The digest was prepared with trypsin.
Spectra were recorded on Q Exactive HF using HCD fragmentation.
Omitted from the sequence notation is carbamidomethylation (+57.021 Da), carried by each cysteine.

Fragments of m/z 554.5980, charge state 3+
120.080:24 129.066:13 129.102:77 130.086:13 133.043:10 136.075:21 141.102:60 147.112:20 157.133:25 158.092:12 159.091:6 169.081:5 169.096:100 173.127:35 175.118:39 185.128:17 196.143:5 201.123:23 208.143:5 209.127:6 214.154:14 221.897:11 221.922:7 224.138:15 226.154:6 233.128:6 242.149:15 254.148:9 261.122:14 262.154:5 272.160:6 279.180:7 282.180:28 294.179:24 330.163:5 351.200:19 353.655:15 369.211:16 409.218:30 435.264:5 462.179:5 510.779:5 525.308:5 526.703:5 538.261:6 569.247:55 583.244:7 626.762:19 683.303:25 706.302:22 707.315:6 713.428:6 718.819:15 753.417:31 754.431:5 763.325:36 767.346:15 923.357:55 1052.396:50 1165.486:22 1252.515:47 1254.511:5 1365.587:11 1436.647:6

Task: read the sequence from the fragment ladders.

The precursor, m/z 554.5980 with charge state 3+, has neutral mass 1660.772 Da.

Take water plus a proton (19.018) as the start and read the y series from the C-terminus:
y1 175.118: +156.100 = R
y3 409.218: +234.100 = a mass that would fit A + Y, or F + S, or H + P
y4 569.247: +160.029 = C(+57.02)
y5 706.302: +137.055 = H
y6 763.325: +57.023 = G
y7 923.357: +160.032 = C(+57.02)
y8 1052.396: +129.039 = E
y9 1165.486: +113.090 = L/I
y10 1252.515: +87.029 = S
y11 1365.587: +113.072 = L/I
Remaining mass between the last y ion and MH+: 296.19 = unidentified residues

Partial sequence: <296.19>LSLECGHC<234.100>R. L = Leu or Ile.

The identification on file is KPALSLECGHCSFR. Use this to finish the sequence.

KPA accounts for the 296.19 gap (calc. 296.185).
SF accounts for the 234.100 gap (calc. 234.100).
The peptide's calculated mass is 1660.781 Da.

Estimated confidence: confident, 99%
Peak labels:
| m/z | ion |
|---|---|
| 120.080 | imm. F |
| 133.043 | imm. C(cam) |
| 141.102 | internal PA-CO |
| 157.133 | internal AL-CO |
| 158.092 | y1-NH3 |
| 169.096 | internal PA |
| 173.127 | internal LS-CO |
| 175.118 | y1 |
| 185.128 | internal AL |
| 201.123 | internal LS |
| 208.143 | b2-H2O |
| 209.127 | b2-NH3 |
| 226.154 | b2 |
| 254.148 | internal ALS-H2O |
| 272.160 | internal ALS |
| 279.180 | b3-H2O |
| 282.180 | internal PAL |
| 330.163 | internal SLE |
| 353.655 | y5++ |
| 369.211 | internal PALS |
| 409.218 | y3 |
| 462.179 | y7++ |
| 526.703 | y8++ |
| 538.261 | b10-H2O++ |
| 569.247 | y4 |
| 583.244 | y9++ |
| 626.762 | y10++ |
| 683.303 | y11++ |
| 706.302 | y5 |
| 718.819 | y12++ |
| 763.325 | y6 |
| 767.346 | y13++ |
| 923.357 | y7 |
| 1052.396 | y8 |
| 1165.486 | y9 |
| 1252.515 | y10 |
| 1365.587 | y11 |
| 1436.647 | y12 |